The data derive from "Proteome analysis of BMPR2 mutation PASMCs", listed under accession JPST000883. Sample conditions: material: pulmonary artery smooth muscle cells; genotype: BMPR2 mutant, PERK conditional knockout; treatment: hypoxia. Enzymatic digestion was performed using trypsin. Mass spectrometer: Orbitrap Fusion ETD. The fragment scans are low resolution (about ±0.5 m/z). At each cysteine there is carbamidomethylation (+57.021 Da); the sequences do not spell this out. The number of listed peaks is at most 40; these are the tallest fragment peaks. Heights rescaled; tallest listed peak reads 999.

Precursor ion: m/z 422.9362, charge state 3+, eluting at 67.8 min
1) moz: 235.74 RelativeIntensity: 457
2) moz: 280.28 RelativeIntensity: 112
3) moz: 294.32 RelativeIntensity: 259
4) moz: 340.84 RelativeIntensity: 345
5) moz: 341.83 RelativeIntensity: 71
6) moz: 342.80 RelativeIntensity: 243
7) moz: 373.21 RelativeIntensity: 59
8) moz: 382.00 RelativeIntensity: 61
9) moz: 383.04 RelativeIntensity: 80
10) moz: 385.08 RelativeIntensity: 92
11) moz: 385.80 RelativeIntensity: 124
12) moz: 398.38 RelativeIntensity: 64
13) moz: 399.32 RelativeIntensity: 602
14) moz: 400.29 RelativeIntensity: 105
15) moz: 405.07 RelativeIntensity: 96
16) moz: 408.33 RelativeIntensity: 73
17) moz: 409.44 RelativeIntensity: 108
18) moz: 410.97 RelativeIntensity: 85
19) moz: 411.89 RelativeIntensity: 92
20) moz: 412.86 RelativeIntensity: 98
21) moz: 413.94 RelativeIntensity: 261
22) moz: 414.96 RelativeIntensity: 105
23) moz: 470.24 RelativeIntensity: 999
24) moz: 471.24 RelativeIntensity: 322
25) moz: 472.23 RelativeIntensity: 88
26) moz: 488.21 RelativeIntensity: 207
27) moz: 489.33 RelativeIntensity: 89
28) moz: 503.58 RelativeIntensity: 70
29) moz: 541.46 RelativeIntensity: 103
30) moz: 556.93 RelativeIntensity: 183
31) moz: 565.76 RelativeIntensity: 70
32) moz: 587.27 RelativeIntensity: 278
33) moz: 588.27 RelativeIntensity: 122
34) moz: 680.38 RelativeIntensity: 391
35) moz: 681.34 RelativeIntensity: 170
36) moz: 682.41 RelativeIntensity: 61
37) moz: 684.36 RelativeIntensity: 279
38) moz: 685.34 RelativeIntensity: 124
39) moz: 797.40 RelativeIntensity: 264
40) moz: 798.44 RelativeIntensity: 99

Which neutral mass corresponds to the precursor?
Subtract 1.00728 from the m/z and multiply the result by 3: 1265.787 Da.

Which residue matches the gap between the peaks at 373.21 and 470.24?
Observed 97.03, residue mass 97.05, matched to proline (P).

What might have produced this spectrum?
IFQVVPIPVVR
How sure: 0.99

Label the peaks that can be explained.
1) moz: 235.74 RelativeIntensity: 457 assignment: y4^2+
2) moz: 280.28 RelativeIntensity: 112 assignment: ?
3) moz: 294.32 RelativeIntensity: 259 assignment: b5^2+
4) moz: 340.84 RelativeIntensity: 345 assignment: y6^2+
5) moz: 341.83 RelativeIntensity: 71 assignment: ?
6) moz: 342.80 RelativeIntensity: 243 assignment: b6^2+
7) moz: 373.21 RelativeIntensity: 59 assignment: y3
8) moz: 382.00 RelativeIntensity: 61 assignment: ?
9) moz: 383.04 RelativeIntensity: 80 assignment: ?
10) moz: 385.08 RelativeIntensity: 92 assignment: ?
11) moz: 385.80 RelativeIntensity: 124 assignment: ?
12) moz: 398.38 RelativeIntensity: 64 assignment: ?
13) moz: 399.32 RelativeIntensity: 602 assignment: b7^2+
14) moz: 400.29 RelativeIntensity: 105 assignment: ?
15) moz: 405.07 RelativeIntensity: 96 assignment: ?
16) moz: 408.33 RelativeIntensity: 73 assignment: ?
17) moz: 409.44 RelativeIntensity: 108 assignment: ?
18) moz: 410.97 RelativeIntensity: 85 assignment: ?
19) moz: 411.89 RelativeIntensity: 92 assignment: ?
20) moz: 412.86 RelativeIntensity: 98 assignment: ?
21) moz: 413.94 RelativeIntensity: 261 assignment: ?
22) moz: 414.96 RelativeIntensity: 105 assignment: ?
23) moz: 470.24 RelativeIntensity: 999 assignment: y4
24) moz: 471.24 RelativeIntensity: 322 assignment: y4 isotope
25) moz: 472.23 RelativeIntensity: 88 assignment: ?
26) moz: 488.21 RelativeIntensity: 207 assignment: b4
27) moz: 489.33 RelativeIntensity: 89 assignment: b4 isotope
28) moz: 503.58 RelativeIntensity: 70 assignment: ?
29) moz: 541.46 RelativeIntensity: 103 assignment: ?
30) moz: 556.93 RelativeIntensity: 183 assignment: ?
31) moz: 565.76 RelativeIntensity: 70 assignment: ?
32) moz: 587.27 RelativeIntensity: 278 assignment: b5
33) moz: 588.27 RelativeIntensity: 122 assignment: b5 isotope
34) moz: 680.38 RelativeIntensity: 391 assignment: y6
35) moz: 681.34 RelativeIntensity: 170 assignment: y6 isotope
36) moz: 682.41 RelativeIntensity: 61 assignment: ?
37) moz: 684.36 RelativeIntensity: 279 assignment: b6
38) moz: 685.34 RelativeIntensity: 124 assignment: b6 isotope
39) moz: 797.40 RelativeIntensity: 264 assignment: b7
40) moz: 798.44 RelativeIntensity: 99 assignment: b7 isotope

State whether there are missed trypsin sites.
The peptide contains none.